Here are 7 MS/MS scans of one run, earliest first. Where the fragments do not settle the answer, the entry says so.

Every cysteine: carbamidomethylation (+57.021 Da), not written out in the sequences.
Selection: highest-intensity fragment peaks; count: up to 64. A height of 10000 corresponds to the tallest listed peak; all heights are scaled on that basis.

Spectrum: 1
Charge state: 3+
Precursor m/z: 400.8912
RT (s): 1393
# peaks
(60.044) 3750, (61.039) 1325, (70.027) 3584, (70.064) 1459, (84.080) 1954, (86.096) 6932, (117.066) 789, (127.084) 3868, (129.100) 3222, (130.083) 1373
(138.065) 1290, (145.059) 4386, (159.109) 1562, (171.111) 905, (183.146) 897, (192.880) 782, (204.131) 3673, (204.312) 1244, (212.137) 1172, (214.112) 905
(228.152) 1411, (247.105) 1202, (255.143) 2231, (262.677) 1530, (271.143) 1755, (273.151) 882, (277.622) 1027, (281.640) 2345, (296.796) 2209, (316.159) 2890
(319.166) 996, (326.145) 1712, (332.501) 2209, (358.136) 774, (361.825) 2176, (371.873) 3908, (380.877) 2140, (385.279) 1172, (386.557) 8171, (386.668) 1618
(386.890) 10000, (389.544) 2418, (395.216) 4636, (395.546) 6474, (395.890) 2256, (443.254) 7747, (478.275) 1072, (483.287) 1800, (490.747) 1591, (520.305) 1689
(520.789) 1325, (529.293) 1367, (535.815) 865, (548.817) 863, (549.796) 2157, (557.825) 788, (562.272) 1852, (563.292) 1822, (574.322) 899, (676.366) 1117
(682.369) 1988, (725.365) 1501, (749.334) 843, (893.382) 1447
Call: SGKPLLDK[Carbamyl]DGK 50%; else SGK[Carbamyl]PLLDKDGK 35%
The doubt is over which residue is modified.
Ions assigned, assuming the first:
- y(2), 204.13
- y(10)^3, 371.87
- b(2), 145.06
- b(3), 273.15
- b(5), 483.29
- y(1)-18, 129.10
- y(1)-17, 130.08
- b(3)-18, 255.14
- b(9)-17^2, 490.75
- a(1), 60.04
- a(2), 117.07
- prec-17^3, 395.22
- imm P, 70.06
- imm K-17, 84.08
- imm L/I, 86.10

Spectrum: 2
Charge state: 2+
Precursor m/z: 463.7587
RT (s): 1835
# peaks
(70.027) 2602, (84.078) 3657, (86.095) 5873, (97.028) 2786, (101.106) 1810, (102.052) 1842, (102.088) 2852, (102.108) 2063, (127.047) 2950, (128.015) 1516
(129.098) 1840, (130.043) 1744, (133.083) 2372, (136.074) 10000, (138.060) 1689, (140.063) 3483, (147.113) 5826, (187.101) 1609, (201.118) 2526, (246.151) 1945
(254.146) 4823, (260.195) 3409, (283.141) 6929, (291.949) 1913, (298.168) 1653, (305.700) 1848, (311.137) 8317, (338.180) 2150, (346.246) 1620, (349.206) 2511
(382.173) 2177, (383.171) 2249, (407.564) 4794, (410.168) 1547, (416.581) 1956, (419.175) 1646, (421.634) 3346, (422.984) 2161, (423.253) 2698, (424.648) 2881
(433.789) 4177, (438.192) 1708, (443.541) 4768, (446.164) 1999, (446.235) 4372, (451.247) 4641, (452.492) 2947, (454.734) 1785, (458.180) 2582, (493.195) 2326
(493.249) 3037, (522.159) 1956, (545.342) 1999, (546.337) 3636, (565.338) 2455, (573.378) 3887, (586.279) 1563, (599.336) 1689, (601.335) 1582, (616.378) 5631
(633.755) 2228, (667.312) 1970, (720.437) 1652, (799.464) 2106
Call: no reliable match

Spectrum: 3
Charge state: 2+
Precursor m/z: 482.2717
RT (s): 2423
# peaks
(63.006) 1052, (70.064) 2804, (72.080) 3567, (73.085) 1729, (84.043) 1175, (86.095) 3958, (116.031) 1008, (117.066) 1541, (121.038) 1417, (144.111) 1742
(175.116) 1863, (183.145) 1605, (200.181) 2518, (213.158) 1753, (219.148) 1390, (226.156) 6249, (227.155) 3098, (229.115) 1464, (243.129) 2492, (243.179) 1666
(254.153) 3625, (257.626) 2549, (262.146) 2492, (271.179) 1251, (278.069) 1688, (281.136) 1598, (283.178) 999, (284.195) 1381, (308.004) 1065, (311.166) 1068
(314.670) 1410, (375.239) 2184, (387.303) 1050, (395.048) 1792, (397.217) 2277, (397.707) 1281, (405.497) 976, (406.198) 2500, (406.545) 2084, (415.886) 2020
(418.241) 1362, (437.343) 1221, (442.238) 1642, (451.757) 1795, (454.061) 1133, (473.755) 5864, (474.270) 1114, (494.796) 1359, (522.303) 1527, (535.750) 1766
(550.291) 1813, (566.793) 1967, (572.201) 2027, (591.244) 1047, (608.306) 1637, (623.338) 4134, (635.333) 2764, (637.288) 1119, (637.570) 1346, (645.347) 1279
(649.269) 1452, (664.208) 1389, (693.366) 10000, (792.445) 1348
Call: K[Carbamyl]VGNFLSR 90%
Calculated mass: 962.5298 Da
Ions assigned:
- y(1), 175.12
- y(2), 262.15
- y(3), 375.24
- y(4), 522.30
- y(6), 693.37
- y(7), 792.45
- b(2), 271.18
- b(4), 442.24
- b(2)-17, 254.15
- b(3)-17, 311.17
- a(1), 144.11
- a(2), 243.18
- prec-17^2, 473.76
- imm V, 72.08
- imm L/I, 86.10

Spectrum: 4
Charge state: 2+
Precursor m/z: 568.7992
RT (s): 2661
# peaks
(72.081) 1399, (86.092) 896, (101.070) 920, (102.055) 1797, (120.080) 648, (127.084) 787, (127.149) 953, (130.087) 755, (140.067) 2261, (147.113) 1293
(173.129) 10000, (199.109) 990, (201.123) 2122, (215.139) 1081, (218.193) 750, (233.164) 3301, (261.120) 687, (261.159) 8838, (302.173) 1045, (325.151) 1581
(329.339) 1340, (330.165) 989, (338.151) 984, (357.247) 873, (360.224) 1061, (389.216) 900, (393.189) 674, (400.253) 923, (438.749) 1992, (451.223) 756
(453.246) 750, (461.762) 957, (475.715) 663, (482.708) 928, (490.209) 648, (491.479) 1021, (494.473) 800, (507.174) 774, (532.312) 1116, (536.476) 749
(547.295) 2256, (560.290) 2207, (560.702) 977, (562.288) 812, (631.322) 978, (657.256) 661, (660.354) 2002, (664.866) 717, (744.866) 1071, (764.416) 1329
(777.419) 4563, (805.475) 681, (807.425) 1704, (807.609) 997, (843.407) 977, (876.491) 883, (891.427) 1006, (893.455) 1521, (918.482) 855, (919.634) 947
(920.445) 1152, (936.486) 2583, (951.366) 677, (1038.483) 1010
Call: SIEFQDK[Carbamyl]VK 90%
Calculated mass: 1135.5873 Da
Ions assigned:
- y(1), 147.11
- y(4), 532.31
- y(6), 807.43
- y(7), 936.49
- b(2), 201.12
- b(3), 330.17
- b(7), 891.43
- y(1)-17, 130.09
- y(3)-17, 400.25
- y(7)-18, 918.48
- a(2), 173.13
- a(3), 302.17
- prec-17^2, 560.29
- imm V, 72.08
- imm Q, 101.07
- imm E, 102.06
- imm F, 120.08

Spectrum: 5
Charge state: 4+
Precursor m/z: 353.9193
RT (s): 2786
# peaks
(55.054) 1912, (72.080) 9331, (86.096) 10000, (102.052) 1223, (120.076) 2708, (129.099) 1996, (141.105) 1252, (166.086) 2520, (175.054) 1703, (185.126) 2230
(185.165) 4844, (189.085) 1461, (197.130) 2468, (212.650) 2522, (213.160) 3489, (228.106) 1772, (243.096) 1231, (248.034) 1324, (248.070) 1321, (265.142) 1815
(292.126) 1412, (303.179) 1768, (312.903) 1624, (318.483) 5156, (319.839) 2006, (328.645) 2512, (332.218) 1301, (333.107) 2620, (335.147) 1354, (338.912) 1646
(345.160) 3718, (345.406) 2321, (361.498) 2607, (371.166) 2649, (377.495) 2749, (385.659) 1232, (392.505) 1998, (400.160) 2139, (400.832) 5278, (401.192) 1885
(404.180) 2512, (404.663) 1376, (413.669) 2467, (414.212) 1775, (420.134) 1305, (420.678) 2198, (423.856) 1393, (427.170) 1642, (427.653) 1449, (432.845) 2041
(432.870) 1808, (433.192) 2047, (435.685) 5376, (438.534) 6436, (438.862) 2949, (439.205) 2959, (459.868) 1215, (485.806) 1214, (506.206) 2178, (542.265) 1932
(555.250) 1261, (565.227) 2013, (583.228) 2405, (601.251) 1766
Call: no confident match

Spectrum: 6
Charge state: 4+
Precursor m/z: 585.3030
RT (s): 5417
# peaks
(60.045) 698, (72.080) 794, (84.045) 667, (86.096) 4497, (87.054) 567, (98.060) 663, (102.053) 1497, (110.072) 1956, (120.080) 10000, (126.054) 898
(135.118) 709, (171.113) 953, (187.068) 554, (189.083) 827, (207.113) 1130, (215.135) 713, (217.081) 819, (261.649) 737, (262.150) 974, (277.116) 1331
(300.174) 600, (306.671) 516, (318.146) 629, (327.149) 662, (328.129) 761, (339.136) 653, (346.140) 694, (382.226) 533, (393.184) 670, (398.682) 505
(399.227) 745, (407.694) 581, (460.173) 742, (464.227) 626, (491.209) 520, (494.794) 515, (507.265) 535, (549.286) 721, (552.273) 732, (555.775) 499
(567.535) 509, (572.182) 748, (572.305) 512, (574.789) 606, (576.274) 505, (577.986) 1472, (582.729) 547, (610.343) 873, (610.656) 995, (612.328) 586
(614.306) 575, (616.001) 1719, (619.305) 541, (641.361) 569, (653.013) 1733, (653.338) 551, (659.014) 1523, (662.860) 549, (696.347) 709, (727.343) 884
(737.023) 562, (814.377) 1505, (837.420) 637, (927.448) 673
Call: ESFQN[Deamidated]GTLHLIGLLSDGGVHSR 70%; else ESFQNGTLHLIGLLSDGGVHSR as its M+1 isotope 15%
A deamidated peptide is hard to tell from a heavier isotope of the unmodified one.
Ions assigned, assuming the first:
- y(2), 262.15
- y(7), 727.34
- y(8), 814.38
- y(8)^2, 407.69
- y(9)^2, 464.23
- y(11)^2, 549.29
- y(17)^3, 577.99
- y(19)^3, 659.01
- b(2), 217.08
- y(8)-18^2, 398.68
- b(3)-18, 346.14
- a(1), 102.05
- a(2), 189.08
- internal IG, 171.11
- imm S, 60.05
- imm V, 72.08
- imm E-18, 84.05
- imm L/I, 86.10
- imm H, 110.07
- imm F, 120.08

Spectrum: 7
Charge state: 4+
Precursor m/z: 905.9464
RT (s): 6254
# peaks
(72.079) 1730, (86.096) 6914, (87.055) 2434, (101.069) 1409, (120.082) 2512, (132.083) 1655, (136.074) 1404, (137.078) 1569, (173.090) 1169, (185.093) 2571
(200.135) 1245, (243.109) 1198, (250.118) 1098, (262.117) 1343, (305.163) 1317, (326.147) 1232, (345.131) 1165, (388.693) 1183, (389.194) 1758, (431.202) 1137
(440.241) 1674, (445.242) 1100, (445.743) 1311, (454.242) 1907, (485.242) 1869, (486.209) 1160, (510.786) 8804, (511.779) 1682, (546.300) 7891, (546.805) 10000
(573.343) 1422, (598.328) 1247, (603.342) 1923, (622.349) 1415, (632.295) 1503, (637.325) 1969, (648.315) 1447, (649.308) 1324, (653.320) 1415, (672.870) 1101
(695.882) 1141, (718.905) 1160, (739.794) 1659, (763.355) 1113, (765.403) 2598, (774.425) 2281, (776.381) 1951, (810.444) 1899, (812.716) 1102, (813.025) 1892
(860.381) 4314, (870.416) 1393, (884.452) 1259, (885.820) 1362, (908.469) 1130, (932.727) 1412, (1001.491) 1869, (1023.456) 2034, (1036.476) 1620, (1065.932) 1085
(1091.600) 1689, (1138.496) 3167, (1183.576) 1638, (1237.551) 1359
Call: RGGHEVASILAIGTANPSNFFNQVDYPDYYFR as its M+2 isotope 85%
Calculated mass: 3617.7328 Da
Ions assigned:
- y(3), 485.24
- y(4), 648.32
- y(5), 763.36
- y(6), 860.38
- y(7), 1023.46
- y(8), 1138.50
- y(9), 1237.55
- y(16)^2, 1036.48
- b(9)^2, 454.24
- b(10)^2, 510.79
- b(11), 1091.60
- b(11)^2, 546.30
- b(16)^2, 774.43
- y(2)-17, 305.16
- b(8)-18, 776.38
- b(8)-18^2, 388.69
- b(9)-18^2, 445.24
- b(13)-18^2, 622.35
- b(14)-18^2, 672.87
- b(16)-18^2, 765.40
- internal PS, 185.09
- internal NQ, 243.11
- internal NF, 262.12
- imm V, 72.08
- imm L/I, 86.10
- imm N, 87.06
- imm F, 120.08
- imm Y, 136.07
- b(8)-18^2 13C, 389.19
- b(9)-18^2 13C, 445.74
- b(11)^2 13C, 546.81

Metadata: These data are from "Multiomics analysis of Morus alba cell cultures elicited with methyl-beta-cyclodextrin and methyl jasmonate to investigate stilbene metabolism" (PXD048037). The biological source of the sample is Morus alba. Conditions of this sample: material: suspension culture cells; extract: total protein, phenol extraction, tryptic digest. Proteins were cut into peptides with trypsin. Recorded with CID fragmentation (instrument: 6550 iFunnel Q-TOF LC/MS).